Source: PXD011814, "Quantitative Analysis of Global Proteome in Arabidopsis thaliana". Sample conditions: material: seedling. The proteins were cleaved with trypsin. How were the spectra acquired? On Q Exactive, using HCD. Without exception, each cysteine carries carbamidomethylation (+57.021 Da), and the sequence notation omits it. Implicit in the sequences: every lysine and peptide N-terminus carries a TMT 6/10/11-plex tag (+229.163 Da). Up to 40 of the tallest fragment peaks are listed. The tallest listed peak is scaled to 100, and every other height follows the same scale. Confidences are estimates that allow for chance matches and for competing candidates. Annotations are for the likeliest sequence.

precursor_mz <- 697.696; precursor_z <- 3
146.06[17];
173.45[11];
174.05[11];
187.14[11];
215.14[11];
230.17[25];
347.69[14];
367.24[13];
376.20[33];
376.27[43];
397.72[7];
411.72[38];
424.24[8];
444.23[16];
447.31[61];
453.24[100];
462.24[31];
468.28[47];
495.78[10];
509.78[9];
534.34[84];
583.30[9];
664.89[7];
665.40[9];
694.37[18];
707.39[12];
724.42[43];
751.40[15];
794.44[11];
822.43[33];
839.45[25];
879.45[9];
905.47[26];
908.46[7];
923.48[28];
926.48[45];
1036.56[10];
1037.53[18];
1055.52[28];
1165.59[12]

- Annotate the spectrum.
  y1 +K 376.27; y2 +A 447.31; y3 +S 534.34; y4 +W(+3.99) 724.42; y5 +D 839.45; y6 +S 926.48; y7 +E 1055.52; b2 +HT 468.28; b4 +PE 694.37; b4^2 347.69; b5 +G 751.40; b5^2 376.20; b6 +A 822.43; b6^2 411.72; b7 +T 923.48; b7^2 462.24; b8 +L 1036.56; b9 +E 1165.59; b9^2 583.30; y4-NH3 707.39; y6-H2O 908.46; b7-H2O 905.47; b7-H2O^2 453.24; b8-H2O^2 509.78; a6 794.44; int(TL-CO) 187.14; int(TL) 215.14; intact tag 230.17

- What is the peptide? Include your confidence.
  HTPEGATLESDW(+3.99)SAK (confidence 90%)